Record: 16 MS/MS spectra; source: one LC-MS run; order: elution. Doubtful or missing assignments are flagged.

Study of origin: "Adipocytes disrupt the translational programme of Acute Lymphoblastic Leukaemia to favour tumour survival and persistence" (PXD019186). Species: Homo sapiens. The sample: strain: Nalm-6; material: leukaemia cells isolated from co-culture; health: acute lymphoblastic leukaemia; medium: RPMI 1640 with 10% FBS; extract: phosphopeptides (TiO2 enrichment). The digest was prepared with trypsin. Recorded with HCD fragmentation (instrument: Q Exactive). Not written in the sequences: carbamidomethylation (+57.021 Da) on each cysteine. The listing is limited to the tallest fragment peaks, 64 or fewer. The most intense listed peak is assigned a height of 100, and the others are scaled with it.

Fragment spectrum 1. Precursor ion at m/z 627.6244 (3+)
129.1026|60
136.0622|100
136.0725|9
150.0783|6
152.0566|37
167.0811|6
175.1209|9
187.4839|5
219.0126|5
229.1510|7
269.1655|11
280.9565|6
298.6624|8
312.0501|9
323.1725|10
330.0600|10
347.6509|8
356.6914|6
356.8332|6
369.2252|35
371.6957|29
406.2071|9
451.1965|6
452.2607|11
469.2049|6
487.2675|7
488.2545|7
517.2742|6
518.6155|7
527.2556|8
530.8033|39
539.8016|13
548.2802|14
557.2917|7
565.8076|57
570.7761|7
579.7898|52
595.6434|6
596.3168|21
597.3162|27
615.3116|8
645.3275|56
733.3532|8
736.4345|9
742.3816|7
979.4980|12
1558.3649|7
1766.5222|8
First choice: STKPNSSTPAS[+79.9663]PPGTASGR as its M+1 isotope [likely, 80%] or STKPNSST[+79.9663]PASPPGTASGR as its M+1 isotope [long shot, 5%]
The peaks do not settle the modification site.
Precursor neutral mass: 1879.851 Da (M+1 peak)
Interpreted peaks (first sequence):
129.1026|60 ?
136.0622|100 ?
136.0725|9 ?
150.0783|6 ?
152.0566|37 ?
167.0811|6 ?
175.1209|9 y1
187.4839|5 ?
219.0126|5 ?
229.1510|7 ?
269.1655|11 ?
280.9565|6 ?
298.6624|8 ?
312.0501|9 ?
323.1725|10 y7++
330.0600|10 ?
347.6509|8 ?
356.6914|6 ?
356.8332|6 ?
369.2252|35 ?
371.6957|29 y8++
406.2071|9 y9-H3PO4++
451.1965|6 ?
452.2607|11 ?
469.2049|6 ?
487.2675|7 ?
488.2545|7 ?
517.2742|6 ?
518.6155|7 ?
527.2556|8 ?
530.8033|39 ?
539.8016|13 ?
548.2802|14 y6
557.2917|7 ?
565.8076|57 ?
570.7761|7 ?
579.7898|52 ?
595.6434|6 ?
596.3168|21 ?
597.3162|27 ?
615.3116|8 b6
645.3275|56 y7
733.3532|8 y16-H3PO4++
736.4345|9 ?
742.3816|7 y8
979.4980|12 y11-H3PO4
1558.3649|7 ?
1766.5222|8 ?

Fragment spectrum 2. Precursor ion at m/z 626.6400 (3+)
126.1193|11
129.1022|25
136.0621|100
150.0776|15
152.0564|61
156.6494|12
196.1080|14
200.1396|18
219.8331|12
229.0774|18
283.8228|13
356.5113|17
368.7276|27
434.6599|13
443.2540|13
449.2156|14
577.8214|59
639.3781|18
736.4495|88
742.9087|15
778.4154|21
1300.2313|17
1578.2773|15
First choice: GS[+79.9663]PAGPPPSQGQPAARPPK as its M+1 isotope [toss-up, 60%]
Precursor neutral mass: 1876.898 Da (M+1 peak)
Interpreted peaks:
126.1193|11 ?
129.1022|25 y1-H2O
136.0621|100 ?
150.0776|15 ?
152.0564|61 ?
156.6494|12 ?
196.1080|14 ?
200.1396|18 ?
219.8331|12 ?
229.0774|18 ?
283.8228|13 ?
356.5113|17 ?
368.7276|27 y7++
434.6599|13 ?
443.2540|13 ?
449.2156|14 b6-H3PO4
577.8214|59 ?
639.3781|18 ?
736.4495|88 y7
742.9087|15 y15++
778.4154|21 y16++
1300.2313|17 ?
1578.2773|15 ?

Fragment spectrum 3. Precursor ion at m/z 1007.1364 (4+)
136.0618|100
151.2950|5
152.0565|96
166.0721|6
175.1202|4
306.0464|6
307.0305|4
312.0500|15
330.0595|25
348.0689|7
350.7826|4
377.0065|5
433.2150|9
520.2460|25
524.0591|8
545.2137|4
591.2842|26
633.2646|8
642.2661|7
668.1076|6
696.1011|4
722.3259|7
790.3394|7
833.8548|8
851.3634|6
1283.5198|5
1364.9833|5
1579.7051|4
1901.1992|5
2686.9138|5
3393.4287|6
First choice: HNSDAHSTTSSASPAQSPCYSNQSDDGS[+79.9663]DTEMASGSNR as its M+2 isotope [long shot, 15%] or HNSDAHSTTSSASPAQSPCYSNQS[+79.9663]DDGSDTEMASGSNR as its M+2 isotope [long shot, 15%] or HNSDAHSTTSSASPAQSPCYS[+79.9663]NQSDDGSDTEMASGSNR as its M+2 isotope [long shot, 10%] or HNSDAHSTTSSASPAQSPCYSNQSDDGSDT[+79.9663]EMASGSNR as its M+2 isotope [long shot, 5%]
The peaks do not settle the modification site.
Precursor neutral mass: 4024.516 Da (M+2 peak)
Interpreted peaks (first sequence):
136.0618|100 ?
151.2950|5 ?
152.0565|96 ?
166.0721|6 ?
175.1202|4 y1
306.0464|6 ?
307.0305|4 ?
312.0500|15 ?
330.0595|25 ?
348.0689|7 ?
350.7826|4 ?
377.0065|5 ?
433.2150|9 y4
520.2460|25 y5
524.0591|8 ?
545.2137|4 ?
591.2842|26 y6
633.2646|8 b13-H2O++
642.2661|7 b13++
668.1076|6 ?
696.1011|4 ?
722.3259|7 y7
790.3394|7 b16++
833.8548|8 b17++
851.3634|6 y8
1283.5198|5 b13
1364.9833|5 ?
1579.7051|4 ?
1901.1992|5 ?
2686.9138|5 ?
3393.4287|6 ?

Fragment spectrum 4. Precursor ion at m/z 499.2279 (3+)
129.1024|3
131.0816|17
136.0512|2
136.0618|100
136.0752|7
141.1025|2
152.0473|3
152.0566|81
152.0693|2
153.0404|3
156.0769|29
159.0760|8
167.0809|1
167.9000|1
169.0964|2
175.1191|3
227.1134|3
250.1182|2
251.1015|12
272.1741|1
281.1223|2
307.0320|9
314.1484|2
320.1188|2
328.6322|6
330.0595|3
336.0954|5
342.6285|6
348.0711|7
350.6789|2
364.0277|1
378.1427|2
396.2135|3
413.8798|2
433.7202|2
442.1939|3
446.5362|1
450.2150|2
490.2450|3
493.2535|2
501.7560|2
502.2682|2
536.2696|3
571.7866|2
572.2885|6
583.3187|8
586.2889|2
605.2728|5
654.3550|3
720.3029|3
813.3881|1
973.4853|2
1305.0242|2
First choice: SAPAS[+79.9663]PNHAGVLSAH [near certain, 99%]
Explained intensity: 23%
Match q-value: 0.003
Precursor neutral mass: 1494.662 Da
Residues whose order the peaks leave open: S1-A2, P3-S5, P6-N7, G10-L12
Interpreted peaks:
129.1024|3 ?
131.0816|17 a2
136.0512|2 ?
136.0618|100 ?
136.0752|7 ?
141.1025|2 ?
152.0473|3 ?
152.0566|81 ?
152.0693|2 ?
153.0404|3 ?
156.0769|29 y1
159.0760|8 b2
167.0809|1 ?
167.9000|1 ?
169.0964|2 ?
175.1191|3 ?
227.1134|3 y2
250.1182|2 ?
251.1015|12 ?
272.1741|1 ?
281.1223|2 ?
307.0320|9 ?
314.1484|2 y3
320.1188|2 ?
328.6322|6 ?
330.0595|3 ?
336.0954|5 internal PAS[+79.9663]
342.6285|6 ?
348.0711|7 ?
350.6789|2 ?
364.0277|1 ?
378.1427|2 ?
396.2135|3 y8++
413.8798|2 ?
433.7202|2 ?
442.1939|3 ?
446.5362|1 y13+++
450.2150|2 ?
490.2450|3 ?
493.2535|2 ?
501.7560|2 y10++
502.2682|2 ?
536.2696|3 y11-H3PO4++
571.7866|2 y12-H3PO4++
572.2885|6 ?
583.3187|8 y6
586.2889|2 b13-H3PO4++
605.2728|5 ?
654.3550|3 y7
720.3029|3 ?
813.3881|1 ?
973.4853|2 ?
1305.0242|2 ?

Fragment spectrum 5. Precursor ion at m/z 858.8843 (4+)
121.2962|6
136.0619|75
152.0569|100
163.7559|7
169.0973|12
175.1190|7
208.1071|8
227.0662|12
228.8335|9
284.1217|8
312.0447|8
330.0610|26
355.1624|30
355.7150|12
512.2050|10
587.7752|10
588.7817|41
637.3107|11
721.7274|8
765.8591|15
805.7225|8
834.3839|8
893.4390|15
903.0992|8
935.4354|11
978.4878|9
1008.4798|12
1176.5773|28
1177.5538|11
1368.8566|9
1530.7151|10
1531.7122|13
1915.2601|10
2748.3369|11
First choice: AGSSASS[+79.9663]PPSASSSPHPSAAVPAADPADSASGSSNKR as its M+2 isotope [long shot, 15%] or AGSSASSPPSASSS[+79.9663]PHPSAAVPAADPADSASGSSNKR as its M+2 isotope [long shot, 15%]
The peaks do not settle the modification site.
Precursor neutral mass: 3431.508 Da (M+2 peak)
Interpreted peaks (first sequence):
121.2962|6 ?
136.0619|75 ?
152.0569|100 ?
163.7559|7 ?
169.0973|12 ?
175.1190|7 y1
208.1071|8 ?
227.0662|12 ?
228.8335|9 ?
284.1217|8 internal ADP
312.0447|8 ?
330.0610|26 ?
355.1624|30 internal PAAD
355.7150|12 ?
512.2050|10 ?
587.7752|10 ?
588.7817|41 y12++
637.3107|11 ?
721.7274|8 ?
765.8591|15 y16++
805.7225|8 ?
834.3839|8 ?
893.4390|15 y9
903.0992|8 ?
935.4354|11 ?
978.4878|9 y21++
1008.4798|12 y10
1176.5773|28 y12
1177.5538|11 ?
1368.8566|9 ?
1530.7151|10 y16
1531.7122|13 y16 13C
1915.2601|10 ?
2748.3369|11 ?

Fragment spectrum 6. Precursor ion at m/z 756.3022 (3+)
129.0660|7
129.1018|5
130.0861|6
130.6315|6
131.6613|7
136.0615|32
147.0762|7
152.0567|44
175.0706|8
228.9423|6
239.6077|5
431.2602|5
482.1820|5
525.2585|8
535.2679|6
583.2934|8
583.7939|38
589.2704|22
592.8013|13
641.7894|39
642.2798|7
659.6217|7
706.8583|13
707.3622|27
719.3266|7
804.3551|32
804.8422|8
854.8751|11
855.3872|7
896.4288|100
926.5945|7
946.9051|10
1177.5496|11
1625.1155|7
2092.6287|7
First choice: SSTS[+79.9663]DTGNCVSGHPTMTQYR as its M+1 isotope [likely, 75%] or SST[+79.9663]SDTGNCVSGHPTMTQYR as its M+1 isotope [long shot, 10%]
The peaks do not settle the modification site.
Precursor neutral mass: 2265.885 Da (M+1 peak)
Interpreted peaks (first sequence):
129.0660|7 ?
129.1018|5 ?
130.0861|6 ?
130.6315|6 ?
131.6613|7 ?
136.0615|32 ?
147.0762|7 a2
152.0567|44 ?
175.0706|8 b2
228.9423|6 ?
239.6077|5 ?
431.2602|5 ?
482.1820|5 ?
525.2585|8 ?
535.2679|6 ?
583.2934|8 ?
583.7939|38 ?
589.2704|22 y10++
592.8013|13 ?
641.7894|39 ?
642.2798|7 ?
659.6217|7 ?
706.8583|13 ?
707.3622|27 ?
719.3266|7 ?
804.3551|32 y14++
804.8422|8 ?
854.8751|11 y15++
855.3872|7 ?
896.4288|100 y7
926.5945|7 ?
946.9051|10 y17-H3PO4++
1177.5496|11 y10
1625.1155|7 ?
2092.6287|7 ?

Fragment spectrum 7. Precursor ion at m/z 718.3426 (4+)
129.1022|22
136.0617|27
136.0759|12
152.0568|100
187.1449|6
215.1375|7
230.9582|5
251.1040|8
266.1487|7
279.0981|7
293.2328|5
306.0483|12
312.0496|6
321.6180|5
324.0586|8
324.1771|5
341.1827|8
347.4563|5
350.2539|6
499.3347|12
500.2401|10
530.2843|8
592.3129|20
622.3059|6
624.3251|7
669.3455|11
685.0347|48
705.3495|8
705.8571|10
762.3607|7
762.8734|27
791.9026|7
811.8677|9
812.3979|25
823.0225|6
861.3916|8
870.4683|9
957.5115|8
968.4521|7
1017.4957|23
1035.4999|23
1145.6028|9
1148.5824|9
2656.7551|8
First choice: KVTGTEGSSSTLVDYTSTSSTGGS[+79.9663]PVRK as its M+1 isotope [likely, 65%] or KVTGTEGSSSTLVDYTSTSS[+79.9663]TGGSPVRK as its M+1 isotope [long shot, 15%] or KVTGTEGSSSTLVDYTSTSST[+79.9663]GGSPVRK as its M+1 isotope [long shot, 10%]
The peaks do not settle the modification site.
Precursor neutral mass: 2869.341 Da (M+1 peak)
Interpreted peaks (first sequence):
129.1022|22 y1-H2O
136.0617|27 ?
136.0759|12 Y immonium
152.0568|100 ?
187.1449|6 ?
215.1375|7 ?
230.9582|5 ?
251.1040|8 ?
266.1487|7 ?
279.0981|7 ?
293.2328|5 ?
306.0483|12 ?
312.0496|6 ?
321.6180|5 ?
324.0586|8 ?
324.1771|5 ?
341.1827|8 ?
347.4563|5 ?
350.2539|6 ?
499.3347|12 y4
500.2401|10 ?
530.2843|8 ?
592.3129|20 ?
622.3059|6 ?
624.3251|7 b13++
669.3455|11 ?
685.0347|48 ?
705.3495|8 y6-H2O
705.8571|10 ?
762.3607|7 y7-H2O
762.8734|27 y15-H3PO4++
791.9026|7 ?
811.8677|9 y15++
812.3979|25 y16-H3PO4++
823.0225|6 ?
861.3916|8 y16++
870.4683|9 y9-H3PO4
957.5115|8 y10-H3PO4
968.4521|7 y9
1017.4957|23 b11-H2O
1035.4999|23 b11
1145.6028|9 y12-H3PO4
1148.5824|9 b12
2656.7551|8 ?

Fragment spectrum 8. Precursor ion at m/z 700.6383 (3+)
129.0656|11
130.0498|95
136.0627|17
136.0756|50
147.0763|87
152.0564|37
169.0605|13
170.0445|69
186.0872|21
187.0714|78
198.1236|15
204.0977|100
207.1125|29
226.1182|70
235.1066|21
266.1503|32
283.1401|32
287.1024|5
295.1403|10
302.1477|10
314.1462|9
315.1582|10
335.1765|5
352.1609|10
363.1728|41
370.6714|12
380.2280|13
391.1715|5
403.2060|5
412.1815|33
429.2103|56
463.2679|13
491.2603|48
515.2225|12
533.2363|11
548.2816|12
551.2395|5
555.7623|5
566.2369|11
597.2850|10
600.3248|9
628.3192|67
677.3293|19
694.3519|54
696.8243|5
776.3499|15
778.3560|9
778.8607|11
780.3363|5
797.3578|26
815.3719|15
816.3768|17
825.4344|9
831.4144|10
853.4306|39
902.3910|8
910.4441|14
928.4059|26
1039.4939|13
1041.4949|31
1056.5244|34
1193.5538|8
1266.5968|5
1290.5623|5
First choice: YAQTS[+79.9663]PQGMPQHPPAPQGQ [very likely, 85%] or YAQT[+79.9663]SPQGMPQHPPAPQGQ [long shot, 10%]
The peaks do not settle the modification site.
Explained intensity: 65%
Precursor neutral mass: 2098.893 Da
Residues whose order the peaks leave open: Y1-A2, Q3-M9, P10-Q11, P13-A15, P16-Q17
Interpreted peaks (first sequence):
129.0656|11 y1-H2O
130.0498|95 y1-NH3
136.0627|17 ?
136.0756|50 Y immonium
147.0763|87 y1
152.0564|37 ?
169.0605|13 ?
170.0445|69 ?
186.0872|21 y2-H2O
187.0714|78 y2-NH3
198.1236|15 internal PQ-CO
204.0977|100 y2
207.1125|29 a2
226.1182|70 internal PQ
235.1066|21 b2
266.1503|32 internal PPA
283.1401|32 internal PQG
287.1024|5 ?
295.1403|10 ?
302.1477|10 ?
314.1462|9 y3-H2O
315.1582|10 ?
335.1765|5 a3
352.1609|10 ?
363.1728|41 ?
370.6714|12 ?
380.2280|13 ?
391.1715|5 ?
403.2060|5 internal HPPA
412.1815|33 y4-NH3
429.2103|56 y4
463.2679|13 ?
491.2603|48 internal PPAPQ
515.2225|12 ?
533.2363|11 b5-H3PO4
548.2816|12 internal PPAPQG
551.2395|5 ?
555.7623|5 ?
566.2369|11 ?
597.2850|10 ?
600.3248|9 ?
628.3192|67 internal PQHPPA
677.3293|19 y7-NH3
694.3519|54 y7
696.8243|5 ?
776.3499|15 ?
778.3560|9 ?
778.8607|11 ?
780.3363|5 ?
797.3578|26 ?
815.3719|15 b8-H3PO4
816.3768|17 ?
825.4344|9 ?
831.4144|10 y8
853.4306|39 ?
902.3910|8 ?
910.4441|14 ?
928.4059|26 ?
1039.4939|13 y10-NH3
1041.4949|31 ?
1056.5244|34 y10
1193.5538|8 ?
1266.5968|5 ?
1290.5623|5 ?

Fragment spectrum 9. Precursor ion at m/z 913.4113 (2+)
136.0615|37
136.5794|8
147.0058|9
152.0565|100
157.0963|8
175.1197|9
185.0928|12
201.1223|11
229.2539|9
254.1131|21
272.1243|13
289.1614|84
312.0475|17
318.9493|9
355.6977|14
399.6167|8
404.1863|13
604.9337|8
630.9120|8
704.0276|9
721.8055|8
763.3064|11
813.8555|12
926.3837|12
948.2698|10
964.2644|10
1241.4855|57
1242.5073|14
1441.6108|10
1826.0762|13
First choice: ISPSSLSNNYNNMN[+0.9840]NR [very likely, 95%]
Explained intensity: 43%
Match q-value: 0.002
Precursor neutral mass: 1824.808 Da
Residues whose order the peaks leave open: I1-S2, P3-S4, S5-L6, S7-N9, N11-M13
Interpreted peaks:
136.0615|37 ?
136.5794|8 ?
147.0058|9 ?
152.0565|100 ?
157.0963|8 ?
175.1197|9 y1
185.0928|12 ?
201.1223|11 b2
229.2539|9 ?
254.1131|21 internal SPS-H2O
272.1243|13 internal SPS
289.1614|84 y2
312.0475|17 ?
318.9493|9 ?
355.6977|14 ?
399.6167|8 ?
404.1863|13 y3
604.9337|8 ?
630.9120|8 ?
704.0276|9 ?
721.8055|8 ?
763.3064|11 y6
813.8555|12 ?
926.3837|12 y7
948.2698|10 ?
964.2644|10 ?
1241.4855|57 y10
1242.5073|14 ?
1441.6108|10 y12
1826.0762|13 ?

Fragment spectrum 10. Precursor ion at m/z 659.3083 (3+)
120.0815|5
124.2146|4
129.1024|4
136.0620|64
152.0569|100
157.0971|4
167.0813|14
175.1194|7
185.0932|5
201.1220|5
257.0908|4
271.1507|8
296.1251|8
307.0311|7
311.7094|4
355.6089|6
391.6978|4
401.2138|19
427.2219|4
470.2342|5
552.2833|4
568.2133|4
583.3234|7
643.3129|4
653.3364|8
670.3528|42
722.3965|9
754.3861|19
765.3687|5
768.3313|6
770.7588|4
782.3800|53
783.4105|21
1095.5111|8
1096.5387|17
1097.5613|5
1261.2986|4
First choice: NRPPSTEPSEISLS[+79.9663]PER [near certain, 99%]
Explained intensity: 39%
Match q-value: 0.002
Precursor neutral mass: 1974.903 Da
Residues whose order the peaks leave open: N1-R2, P3-S5, P8-E10, S12-L13, P15-E16
Interpreted peaks:
120.0815|5 ?
124.2146|4 ?
129.1024|4 ?
136.0620|64 ?
152.0569|100 ?
157.0971|4 ?
167.0813|14 ?
175.1194|7 y1
185.0932|5 ?
201.1220|5 ?
257.0908|4 ?
271.1507|8 b2
296.1251|8 ?
307.0311|7 ?
311.7094|4 ?
355.6089|6 ?
391.6978|4 b7++
401.2138|19 y3
427.2219|4 internal PSEI
470.2342|5 y4-H3PO4
552.2833|4 b5
568.2133|4 y4
583.3234|7 y5-H3PO4
643.3129|4 ?
653.3364|8 b6
670.3528|42 y6-H3PO4
722.3965|9 ?
754.3861|19 a7
765.3687|5 ?
768.3313|6 y6
770.7588|4 ?
782.3800|53 b7
783.4105|21 ?
1095.5111|8 b10
1096.5387|17 ?
1097.5613|5 ?
1261.2986|4 ?

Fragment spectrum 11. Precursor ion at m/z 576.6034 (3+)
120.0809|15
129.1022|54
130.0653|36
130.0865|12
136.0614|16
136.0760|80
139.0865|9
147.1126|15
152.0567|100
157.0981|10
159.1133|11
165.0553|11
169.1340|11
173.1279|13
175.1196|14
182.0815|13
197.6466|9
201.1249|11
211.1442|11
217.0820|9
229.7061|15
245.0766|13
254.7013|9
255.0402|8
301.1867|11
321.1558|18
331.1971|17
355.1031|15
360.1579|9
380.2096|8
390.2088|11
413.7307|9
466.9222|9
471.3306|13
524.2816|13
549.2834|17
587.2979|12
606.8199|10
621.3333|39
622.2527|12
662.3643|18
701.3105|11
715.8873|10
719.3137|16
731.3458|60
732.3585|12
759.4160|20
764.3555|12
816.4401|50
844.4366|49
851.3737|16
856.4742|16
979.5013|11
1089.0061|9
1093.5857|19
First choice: RAMLDSGIYPPGS[+79.9663]PGK as its M+2 isotope [very likely, 85%]
Explained intensity: 43%
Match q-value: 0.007
Precursor neutral mass: 1726.788 Da (M+2 peak)
Residues whose order the peaks leave open: R1-D5, S6-G7, P11-S13, P14-G15
Interpreted peaks:
120.0809|15 ?
129.1022|54 y1-H2O
130.0653|36 ?
130.0865|12 y1-NH3
136.0614|16 ?
136.0760|80 Y immonium
139.0865|9 ?
147.1126|15 y1
152.0567|100 ?
157.0981|10 ?
159.1133|11 ?
165.0553|11 ?
169.1340|11 ?
173.1279|13 ?
175.1196|14 ?
182.0815|13 ?
197.6466|9 ?
201.1249|11 ?
211.1442|11 ?
217.0820|9 ?
229.7061|15 ?
245.0766|13 ?
254.7013|9 ?
255.0402|8 ?
301.1867|11 y3
321.1558|18 ?
331.1971|17 a3
355.1031|15 ?
360.1579|9 y7++
380.2096|8 ?
390.2088|11 ?
413.7307|9 ?
466.9222|9 ?
471.3306|13 ?
524.2816|13 y6-H3PO4
549.2834|17 ?
587.2979|12 b5
606.8199|10 ?
621.3333|39 y7-H3PO4
622.2527|12 y6
662.3643|18 ?
701.3105|11 y7-H2O
715.8873|10 ?
719.3137|16 y7
731.3458|60 b7
732.3585|12 ?
759.4160|20 ?
764.3555|12 ?
816.4401|50 a8
844.4366|49 b8
851.3737|16 ?
856.4742|16 ?
979.5013|11 ?
1089.0061|9 ?
1093.5857|19 ?

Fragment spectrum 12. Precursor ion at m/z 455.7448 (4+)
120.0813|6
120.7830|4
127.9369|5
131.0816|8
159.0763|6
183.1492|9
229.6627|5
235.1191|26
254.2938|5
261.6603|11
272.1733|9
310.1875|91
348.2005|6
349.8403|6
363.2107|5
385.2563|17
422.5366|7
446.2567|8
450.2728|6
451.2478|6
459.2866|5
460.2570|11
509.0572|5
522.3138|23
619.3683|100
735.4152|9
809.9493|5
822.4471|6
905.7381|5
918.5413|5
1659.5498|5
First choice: ASTRPPTLS[+79.9663]PIPHIPR [likely, 75%] or ASTRPPT[+79.9663]LSPIPHIPR [long shot, 5%]
The peaks do not settle the modification site.
Precursor neutral mass: 1818.950 Da
Interpreted peaks (first sequence):
120.0813|6 ?
120.7830|4 ?
127.9369|5 ?
131.0816|8 a2
159.0763|6 b2
183.1492|9 ?
229.6627|5 ?
235.1191|26 internal PH
254.2938|5 ?
261.6603|11 y4++
272.1733|9 y2
310.1875|91 y5++
348.2005|6 internal IPH
349.8403|6 ?
363.2107|5 ?
385.2563|17 y3
422.5366|7 ?
446.2567|8 ?
450.2728|6 ?
451.2478|6 ?
459.2866|5 ?
460.2570|11 ?
509.0572|5 ?
522.3138|23 y4
619.3683|100 y5
735.4152|9 ?
809.9493|5 ?
822.4471|6 y14-H2O++
905.7381|5 ?
918.5413|5 ?
1659.5498|5 ?

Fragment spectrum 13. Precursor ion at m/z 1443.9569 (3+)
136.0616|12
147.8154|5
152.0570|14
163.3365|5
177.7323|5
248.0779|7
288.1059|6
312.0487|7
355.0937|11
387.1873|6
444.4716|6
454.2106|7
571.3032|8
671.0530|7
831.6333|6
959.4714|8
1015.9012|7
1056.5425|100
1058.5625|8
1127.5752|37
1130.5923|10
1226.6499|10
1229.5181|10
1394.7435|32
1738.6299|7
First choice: VKLDDDS[+79.9663]DDDEESKEGQESSSSAANTNPAVAPPCVVVEEK as its M+2 isotope [long shot, 20%] or VKLDDDSDDDEESKEGQESSSS[+79.9663]AANTNPAVAPPCVVVEEK as its M+2 isotope [long shot, 5%] or VKLDDDSDDDEESKEGQES[+79.9663]SSSAANTNPAVAPPCVVVEEK as its M+2 isotope [long shot, 5%] or VKLDDDSDDDEESKEGQESS[+79.9663]SSAANTNPAVAPPCVVVEEK as its M+2 isotope [long shot, 5%]
The peaks do not settle the modification site.
Precursor neutral mass: 4328.849 Da (M+2 peak)
Interpreted peaks (first sequence):
136.0616|12 ?
147.8154|5 ?
152.0570|14 ?
163.3365|5 ?
177.7323|5 ?
248.0779|7 ?
288.1059|6 ?
312.0487|7 ?
355.0937|11 ?
387.1873|6 y3-H2O
444.4716|6 ?
454.2106|7 internal PPCV
571.3032|8 b5
671.0530|7 ?
831.6333|6 ?
959.4714|8 y8
1015.9012|7 ?
1056.5425|100 y9
1058.5625|8 ?
1127.5752|37 y10
1130.5923|10 ?
1226.6499|10 y11
1229.5181|10 ?
1394.7435|32 y13
1738.6299|7 ?

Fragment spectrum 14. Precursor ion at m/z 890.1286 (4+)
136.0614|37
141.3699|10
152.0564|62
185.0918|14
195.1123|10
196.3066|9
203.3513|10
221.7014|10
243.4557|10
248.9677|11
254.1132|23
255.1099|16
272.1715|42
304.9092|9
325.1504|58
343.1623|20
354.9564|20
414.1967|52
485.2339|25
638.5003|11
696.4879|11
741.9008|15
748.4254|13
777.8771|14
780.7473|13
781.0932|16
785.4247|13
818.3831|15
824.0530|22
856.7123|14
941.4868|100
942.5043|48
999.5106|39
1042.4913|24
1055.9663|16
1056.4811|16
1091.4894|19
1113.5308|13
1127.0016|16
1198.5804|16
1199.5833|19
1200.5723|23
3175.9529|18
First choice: DS[+79.9663]SGQEDETQSSNDDPSQSVASQDAQEIIRPR as its M+1 isotope [long shot, 30%] or DSS[+79.9663]GQEDETQSSNDDPSQSVASQDAQEIIRPR as its M+1 isotope [long shot, 20%] or DSSGQEDET[+79.9663]QSSNDDPSQSVASQDAQEIIRPR as its M+1 isotope [long shot, 5%]
The peaks do not settle the modification site.
Precursor neutral mass: 3556.485 Da (M+1 peak)
Interpreted peaks (first sequence):
136.0614|37 ?
141.3699|10 ?
152.0564|62 ?
185.0918|14 ?
195.1123|10 ?
196.3066|9 ?
203.3513|10 ?
221.7014|10 ?
243.4557|10 ?
248.9677|11 ?
254.1132|23 ?
255.1099|16 ?
272.1715|42 y2
304.9092|9 ?
325.1504|58 ?
343.1623|20 ?
354.9564|20 ?
414.1967|52 ?
485.2339|25 ?
638.5003|11 ?
696.4879|11 ?
741.9008|15 y13++
748.4254|13 ?
777.8771|14 ?
780.7473|13 ?
781.0932|16 ?
785.4247|13 y14++
818.3831|15 ?
824.0530|22 ?
856.7123|14 ?
941.4868|100 y17++
942.5043|48 ?
999.5106|39 ?
1042.4913|24 ?
1055.9663|16 ?
1056.4811|16 ?
1091.4894|19 ?
1113.5308|13 y20++
1127.0016|16 ?
1198.5804|16 ?
1199.5833|19 ?
1200.5723|23 y22++
3175.9529|18 ?

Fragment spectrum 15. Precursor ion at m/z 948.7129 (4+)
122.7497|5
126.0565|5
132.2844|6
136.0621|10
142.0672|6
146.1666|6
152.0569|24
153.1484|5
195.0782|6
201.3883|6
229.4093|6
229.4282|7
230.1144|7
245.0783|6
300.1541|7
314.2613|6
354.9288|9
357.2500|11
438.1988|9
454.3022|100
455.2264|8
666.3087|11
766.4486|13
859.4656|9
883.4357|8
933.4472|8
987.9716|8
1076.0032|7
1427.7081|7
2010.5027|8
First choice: QPTQPPPLPAAEAEKPESSVSSATGDGNLS[+79.9663]PSQPPLK as its M+2 isotope [toss-up, 55%]
Precursor neutral mass: 3790.822 Da (M+2 peak)
Interpreted peaks:
122.7497|5 ?
126.0565|5 ?
132.2844|6 ?
136.0621|10 ?
142.0672|6 ?
146.1666|6 ?
152.0569|24 ?
153.1484|5 ?
195.0782|6 ?
201.3883|6 ?
229.4093|6 ?
229.4282|7 ?
230.1144|7 internal TQ
245.0783|6 ?
300.1541|7 ?
314.2613|6 ?
354.9288|9 ?
357.2500|11 y3
438.1988|9 b4-NH3
454.3022|100 y4
455.2264|8 b4
666.3087|11 ?
766.4486|13 y7
859.4656|9 b8
883.4357|8 ?
933.4472|8 y8
987.9716|8 ?
1076.0032|7 ?
1427.7081|7 b14
2010.5027|8 ?

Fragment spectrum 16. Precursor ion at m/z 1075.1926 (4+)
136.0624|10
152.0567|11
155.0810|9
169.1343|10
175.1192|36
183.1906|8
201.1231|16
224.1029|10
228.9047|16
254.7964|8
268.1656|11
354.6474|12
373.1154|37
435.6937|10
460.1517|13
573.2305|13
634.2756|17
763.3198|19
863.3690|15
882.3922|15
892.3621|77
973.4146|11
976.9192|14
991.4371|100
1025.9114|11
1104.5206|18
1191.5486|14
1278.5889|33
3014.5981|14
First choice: LSSSEETESTQCCPGS[+79.9663]PVAQTESPCDLSSIVEEENTDR as its M+2 isotope [toss-up, 40%] or LSSSEETESTQCCPGSPVAQTES[+79.9663]PCDLSSIVEEENTDR as its M+2 isotope [long shot, 25%] or LSSSEETES[+79.9663]TQCCPGSPVAQTESPCDLSSIVEEENTDR as its M+2 isotope [long shot, 5%] or LSSSEETEST[+79.9663]QCCPGSPVAQTESPCDLSSIVEEENTDR as its M+2 isotope [long shot, 5%]
The peaks do not settle the modification site.
Precursor neutral mass: 4296.741 Da (M+2 peak)
Interpreted peaks (first sequence):
136.0624|10 ?
152.0567|11 ?
155.0810|9 internal PG
169.1343|10 ?
175.1192|36 y1
183.1906|8 ?
201.1231|16 b2
224.1029|10 ?
228.9047|16 ?
254.7964|8 ?
268.1656|11 internal PVA
354.6474|12 ?
373.1154|37 internal PCD
435.6937|10 ?
460.1517|13 internal SPCD
573.2305|13 internal PCDLS
634.2756|17 y5
763.3198|19 y6
863.3690|15 b8
882.3922|15 y15++
892.3621|77 y7
973.4146|11 y8-H2O
976.9192|14 ?
991.4371|100 y8
1025.9114|11 ?
1104.5206|18 y9
1191.5486|14 y10
1278.5889|33 y11
3014.5981|14 ?